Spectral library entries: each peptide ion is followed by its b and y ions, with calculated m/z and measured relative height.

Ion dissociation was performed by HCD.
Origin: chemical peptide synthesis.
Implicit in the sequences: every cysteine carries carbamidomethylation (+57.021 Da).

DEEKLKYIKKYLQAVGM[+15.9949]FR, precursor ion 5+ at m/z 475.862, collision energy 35
• (161.597 8) = y2++
• (175.119 183) = y1
• (235.115 42) = y3++
• (245.077 242) = b2
• (263.626 63) = y4++
• (313.160 29) = y5++
• (322.187 485) = y2
• (372.200 33) = b6++
• (374.119 55) = b3
• (383.217 6) = b9+++
• (425.915 12) = b10+++
• (453.732 54) = b7++
• (469.223 125) = y3
• (480.270 23) = b11+++
• (502.214 25) = b4
• (510.274 29) = b8++
• (517.964 55) = b12+++
• (526.244 999) = y4
• (560.650 50) = b13+++
• (574.322 38) = b9++
• (584.329 130) = b14+++
• (615.298 67) = b5
• (625.313 65) = y5
• (638.369 19) = b10++
• (696.350 20) = y6
• (719.901 25) = b11++
• (743.393 34) = b6
• (776.443 28) = b12++
• (840.472 14) = b13++
• (875.991 14) = b14++
• (906.457 16) = b7
• (1019.541 11) = b8

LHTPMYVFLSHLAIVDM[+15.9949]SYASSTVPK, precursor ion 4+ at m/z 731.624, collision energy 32
• (147.113 120) = y1
• (244.166 999) = y2
• (251.150 777) = b2
• (343.234 49) = y3
• (352.198 568) = b3
• (421.715 34) = b7++
• (444.282 47) = y4
• (531.314 89) = y5
• (580.291 49) = b5
• (618.346 363) = y6
• (663.837 72) = b11++
• (689.383 728) = y7
• (720.379 49) = b12++
• (743.354 33) = b6
• (755.897 352) = b13++
• (799.411 28) = y15++
• (812.439 299) = b14++
• (842.423 65) = b7
• (852.446 225) = y8
• (861.974 127) = b15++
• (919.487 208) = b16++
• (939.478 221) = y9
• (989.491 27) = b8
• (993.005 43) = b17++
• (1036.521 43) = b18++
• (1102.575 21) = b9
• (1189.607 50) = b10
• (1201.541 28) = y11

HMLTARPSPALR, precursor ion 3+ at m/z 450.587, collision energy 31
• (175.119 150) = y1
• (228.650 6) = y4++
• (269.107 194) = b2
• (320.692 15) = y6++
• (355.692 43) = b6++
• (382.191 19) = b3
• (434.262 23) = y8++
• (447.734 6) = b8++
• (456.293 47) = y4
• (483.238 7) = b4
• (484.785 107) = y9++
• (531.779 51) = b10++
• (541.327 720) = y10++
• (543.325 16) = y5
• (554.276 4) = b5
• (588.321 7) = b11++
• (606.848 999) = y11++
• (640.378 230) = y6

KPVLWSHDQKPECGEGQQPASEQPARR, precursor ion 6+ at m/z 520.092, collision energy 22
• (175.119 5) = y1
• (226.155 2) = b2
• (250.159 2) = y4++
• (281.819 6) = y7+++
• (305.498 2) = y8+++
• (314.188 12) = y5++
• (337.849 178) = y9+++
• (378.709 14) = y6++
• (380.535 4) = y10+++
• (422.225 171) = y7++
• (423.222 17) = y11+++
• (424.742 2) = b7++
• (438.307 2) = b4
• (457.744 115) = y8++
• (482.256 5) = b8++
• (482.589 1) = b12+++
• (499.310 2) = y4
• (504.250 1) = y14+++
• (506.270 999) = y9++
• (535.933 2) = b13+++
• (546.285 5) = b9++
• (554.940 20) = b14+++
• (570.299 30) = y10++
• (597.954 115) = b15+++
• (610.333 6) = b10++
• (616.961 127) = b16+++
• (627.369 2) = y5
• (659.648 191) = b17+++
• (702.334 48) = b18+++
• (723.380 2) = b12++
• (896.428 3) = b15++
• (924.939 10) = b16++
• (988.968 7) = b17++

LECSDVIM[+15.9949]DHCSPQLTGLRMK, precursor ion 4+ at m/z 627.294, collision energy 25
• (147.113 53) = y1
• (243.134 370) = b2
• (403.165 60) = b3
• (522.305 55) = y9++
• (563.934 25) = y14+++
• (565.821 20) = y10++
• (601.629 65) = y15+++
• (604.360 69) = y5
• (605.224 25) = b5
• (634.651 19) = y16+++
• (672.994 107) = y17+++
• (702.004 237) = y18+++
• (705.408 89) = y6
• (714.366 25) = y12++
• (732.284 26) = b12++
• (755.348 999) = y19+++
• (771.879 21) = y13++
• (798.362 128) = y20+++
• (818.492 33) = y7
• (844.839 37) = b14++
• (845.397 71) = y14++
• (901.939 88) = y15++
• (951.473 43) = y16++
• (1008.987 69) = y17++
• (1052.503 26) = y18++

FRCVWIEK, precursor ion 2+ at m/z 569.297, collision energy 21
• (147.113 448) = y1
• (276.155 465) = y2
• (375.181 148) = b5++
• (389.239 151) = y3
• (431.723 65) = b6++
• (495.763 45) = y7++
• (496.245 198) = b7++
• (563.276 78) = b4
• (575.319 84) = y4
• (749.355 293) = b5
• (834.418 173) = y6
• (862.439 764) = b6
• (991.482 999) = b7

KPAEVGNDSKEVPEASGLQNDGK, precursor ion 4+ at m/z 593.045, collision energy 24
• (204.134 96) = y2
• (281.135 83) = y5++
• (319.161 53) = y3
• (337.677 150) = y6++
• (366.188 154) = y7++
• (409.704 407) = y8++
• (418.882 31) = b12+++
• (433.204 285) = y4
• (445.222 140) = y9++
• (451.233 63) = b13+++
• (494.247 79) = b14+++
• (517.927 156) = b15+++
• (525.303 40) = b5
• (546.937 76) = b16+++
• (558.270 43) = y11++
• (561.263 610) = y5
• (565.944 41) = b17+++
• (578.286 85) = b11++
• (627.820 870) = b12++
• (674.347 188) = y6
• (676.346 85) = b13++
• (731.368 526) = y7
• (740.868 999) = b14++
• (776.386 699) = b15++
• (811.394 92) = b8
• (818.400 350) = y8
• (819.902 184) = b16++
• (848.413 651) = b17++
• (889.437 92) = y9
• (904.955 81) = b18++

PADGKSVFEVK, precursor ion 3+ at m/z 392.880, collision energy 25
• (147.113 407) = y1
• (169.097 248) = b2
• (235.124 109) = b5++
• (246.181 657) = y2
• (261.650 48) = y4++
• (278.640 131) = b6++
• (284.124 276) = b3
• (311.184 34) = y5++
• (328.174 146) = b7++
• (341.146 112) = b4
• (375.224 126) = y3
• (401.708 38) = b8++
• (418.747 25) = y7++
• (447.258 405) = y8++
• (466.230 245) = b9++
• (469.241 245) = b5
• (504.772 430) = y9++
• (515.764 72) = b10++
• (522.292 829) = y4
• (540.290 999) = y10++
• (556.273 64) = b6
• (621.361 185) = y5
• (655.341 32) = b7
• (708.393 439) = y6
• (802.409 35) = b8
• (893.509 34) = y8
• (931.452 85) = b9

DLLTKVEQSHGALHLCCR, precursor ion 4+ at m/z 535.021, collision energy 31
• (175.119 142) = y1
• (229.118 547) = b2
• (304.636 58) = y4++
• (342.202 79) = b3
• (373.165 72) = y5++
• (375.180 84) = y9+++
• (400.232 27) = b7++
• (404.190 34) = y10+++
• (443.250 51) = b4
• (464.261 50) = b8++
• (493.737 159) = y8++
• (495.180 217) = y3
• (507.777 37) = b9++
• (510.607 44) = b14+++
• (522.914 194) = y13+++
• (562.266 205) = y9++
• (565.612 446) = y14+++
• (599.295 999) = y15+++
• (605.782 127) = y10++
• (636.989 786) = y16+++
• (640.336 76) = b12++
• (669.811 58) = y11++
• (696.878 113) = b13++
• (734.333 241) = y12++
• (765.407 67) = b14++
• (783.867 343) = y13++
• (847.914 69) = y14++

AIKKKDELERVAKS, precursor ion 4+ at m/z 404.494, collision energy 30
• (106.050 279) = y1
• (185.128 123) = b2
• (202.629 2) = y4++
• (234.145 72) = y2
• (280.679 35) = y5++
• (285.210 74) = b5++
• (305.182 32) = y3
• (342.724 64) = b6++
• (345.201 24) = y6++
• (392.219 22) = y10+++
• (401.743 94) = y7++
• (404.250 80) = y4
• (404.575 45) = b10+++
• (407.245 27) = b7++
• (434.917 131) = y11+++
• (437.598 77) = b11+++
• (441.318 14) = b4
• (461.277 88) = b12+++
• (463.787 21) = b8++
• (466.264 232) = y8++
• (477.616 999) = y12+++
• (503.975 102) = b13+++
• (515.310 255) = y13+++
• (523.777 117) = y9++
• (528.308 12) = b9++
• (560.352 23) = y5
• (587.825 211) = y10++
• (606.359 17) = b10++
• (651.872 259) = y11++
• (655.893 52) = b11++
• (689.394 33) = y6
• (691.412 50) = b12++
• (715.920 37) = y12++
• (802.478 19) = y7
• (931.521 21) = y8
• (1046.548 37) = y9
• (1174.643 10) = y10

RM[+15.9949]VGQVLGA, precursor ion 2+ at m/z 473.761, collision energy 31
• (147.076 298) = y2
• (230.620 24) = b4++
• (260.160 101) = y3
• (294.650 132) = b5++
• (304.144 10) = b2
• (344.184 40) = b6++
• (359.229 12) = y4
• (403.212 44) = b3
• (460.234 68) = b4
• (588.292 693) = b5
• (687.361 999) = b6
• (800.445 191) = b7
• (857.466 15) = b8

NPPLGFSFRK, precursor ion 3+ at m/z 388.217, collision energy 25
• (147.113 28) = y1
• (212.103 37) = b2
• (225.645 6) = y3++
• (269.161 38) = y4++
• (303.214 8) = y2
• (309.156 4) = b3
• (342.695 15) = y5++
• (371.206 106) = y6++
• (422.240 3) = b4
• (427.748 159) = y7++
• (450.282 42) = y3
• (476.274 999) = y8++
• (479.261 11) = b5
• (524.801 208) = y9++
• (537.314 105) = y4
• (626.330 3) = b6
• (684.383 17) = y5
• (741.404 169) = y6
• (854.488 49) = y7
• (951.541 6) = y8

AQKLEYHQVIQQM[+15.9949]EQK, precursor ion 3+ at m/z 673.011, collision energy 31
• (110.071 157) = immonium H
• (147.113 353) = y1
• (200.103 915) = b2
• (275.171 213) = y2
• (328.198 84) = b3
• (404.214 84) = y3
• (435.727 178) = b7++
• (441.282 193) = b4
• (499.756 679) = b8++
• (549.291 357) = b9++
• (551.249 172) = y4
• (570.325 122) = b5
• (574.292 67) = y9++
• (605.833 87) = b10++
• (642.822 185) = y10++
• (669.862 90) = b11++
• (679.308 202) = y5
• (724.354 179) = y11++
• (733.388 151) = b6
• (788.875 220) = y12++
• (807.367 543) = y6
• (845.417 661) = y13++
• (870.447 297) = b7
• (909.464 999) = y14++
• (920.451 581) = y7
• (1019.519 409) = y8
• (1147.578 183) = y9

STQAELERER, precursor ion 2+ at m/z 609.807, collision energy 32
• (175.119 999) = y1
• (189.087 235) = b2
• (304.162 155) = y2
• (317.146 159) = b3
• (351.698 311) = y5++
• (388.183 165) = b4
• (416.220 109) = y6++
• (451.738 125) = y7++
• (460.263 366) = y3
• (515.767 204) = y8++
• (517.225 142) = b5
• (566.291 170) = y9++
• (589.305 169) = y4
• (702.389 135) = y5
• (831.432 98) = y6
• (902.469 223) = y7
• (915.453 122) = b8
• (1030.528 59) = y8
• (1044.496 553) = b9